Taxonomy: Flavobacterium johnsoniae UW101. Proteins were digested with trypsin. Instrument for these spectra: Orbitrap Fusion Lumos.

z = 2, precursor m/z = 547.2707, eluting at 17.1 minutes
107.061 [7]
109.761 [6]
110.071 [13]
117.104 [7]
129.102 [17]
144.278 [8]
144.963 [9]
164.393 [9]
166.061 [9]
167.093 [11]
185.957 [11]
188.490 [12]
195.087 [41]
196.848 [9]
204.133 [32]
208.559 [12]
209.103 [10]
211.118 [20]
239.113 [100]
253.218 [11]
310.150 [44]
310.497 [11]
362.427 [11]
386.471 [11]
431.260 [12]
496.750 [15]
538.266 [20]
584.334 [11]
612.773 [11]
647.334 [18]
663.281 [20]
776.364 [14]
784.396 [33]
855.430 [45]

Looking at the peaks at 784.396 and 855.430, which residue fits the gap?
The gap comes to 71.034. The residue that fits is alanine (A), residue mass 71.037.

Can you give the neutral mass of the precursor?
A neutral mass of 1092.527 Da follows from (m/z − 1.00728) × 2.

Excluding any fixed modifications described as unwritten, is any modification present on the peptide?
No modification to report.

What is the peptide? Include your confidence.
THAHTDINGK 99%

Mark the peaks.
H immonium = 110.071 | y1-18 = 129.102 | y2 = 204.133 | int(HA) = 209.103 | a2 = 211.118 | b2 = 239.113 | b3 = 310.150 | y4 = 431.260 | y9(2+) = 496.750 | precursor-18(2+) = 538.266 | y6 = 647.334 | b6 = 663.281 | b7 = 776.364 | y7 = 784.396 | y8 = 855.430